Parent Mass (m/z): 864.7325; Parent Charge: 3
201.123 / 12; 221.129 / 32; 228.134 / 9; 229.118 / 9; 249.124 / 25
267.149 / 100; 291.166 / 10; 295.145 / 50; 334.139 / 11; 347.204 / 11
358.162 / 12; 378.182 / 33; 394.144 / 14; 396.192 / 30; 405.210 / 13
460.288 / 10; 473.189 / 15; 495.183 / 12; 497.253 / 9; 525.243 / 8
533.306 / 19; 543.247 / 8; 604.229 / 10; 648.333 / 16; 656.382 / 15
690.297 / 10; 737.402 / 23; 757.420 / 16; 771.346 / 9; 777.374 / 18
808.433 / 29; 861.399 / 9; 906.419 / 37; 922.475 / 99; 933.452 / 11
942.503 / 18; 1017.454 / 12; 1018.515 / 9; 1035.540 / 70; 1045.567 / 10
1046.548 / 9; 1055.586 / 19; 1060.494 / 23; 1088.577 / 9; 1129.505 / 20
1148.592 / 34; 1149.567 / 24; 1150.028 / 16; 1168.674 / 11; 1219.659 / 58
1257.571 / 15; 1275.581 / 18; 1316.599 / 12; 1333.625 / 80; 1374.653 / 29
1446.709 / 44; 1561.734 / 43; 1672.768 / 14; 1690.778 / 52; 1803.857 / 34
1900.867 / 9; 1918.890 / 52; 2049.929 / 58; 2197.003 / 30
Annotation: int(DI-CO) at 201.12, int(FT-CO) at 221.13, int(IN) at 228.13, int(DI) at 229.12, int(FT) at 249.12, a2 at 267.15, y3 at 291.17, b2 at 295.15, int(DIE) at 358.16, b3-H2O at 378.18, int(FMD) at 394.14, b3 at 396.19, y4 at 405.21, int(DIED) at 473.19, y5 at 533.31, y6 at 648.33, y7 at 777.37, y8 at 906.42, y9-H2O at 1017.45, y12-NH3 at 1316.60, y12 at 1333.63, y13 at 1446.71, y14 at 1561.73, y15-H2O at 1672.77, y15 at 1690.78, y16 at 1803.86, y17-H2O at 1900.87, y17 at 1918.89, y18 at 2049.93, y19 at 2197.00
Candidate: FFTFMDIEDINALEEEDKNSGK
Match confidence: firm
Other candidates: n/a
Elemental formula: C114H170N26O41S
Intensity explained: 56%
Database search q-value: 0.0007
From protein: Tyrosine--tRNA ligase (tyrS, A0A7H8UIQ3)
Position in protein: 274-295
Order not fixed by the main ion series: N11-E14, S20-K22

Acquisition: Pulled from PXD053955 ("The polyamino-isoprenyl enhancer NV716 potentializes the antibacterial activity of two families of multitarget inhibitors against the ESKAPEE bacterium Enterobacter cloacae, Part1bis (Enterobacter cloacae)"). The sample is from Enterobacter cloacae. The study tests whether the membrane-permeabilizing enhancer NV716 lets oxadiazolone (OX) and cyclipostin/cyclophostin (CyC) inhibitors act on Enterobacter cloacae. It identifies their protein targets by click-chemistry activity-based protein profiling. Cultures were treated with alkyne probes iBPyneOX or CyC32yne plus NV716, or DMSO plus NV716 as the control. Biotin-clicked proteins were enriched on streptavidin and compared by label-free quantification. The protease here was trypsin. Run on Q Exactive Plus. Fragments with a clear isotope pattern were recalculated as singly charged ions.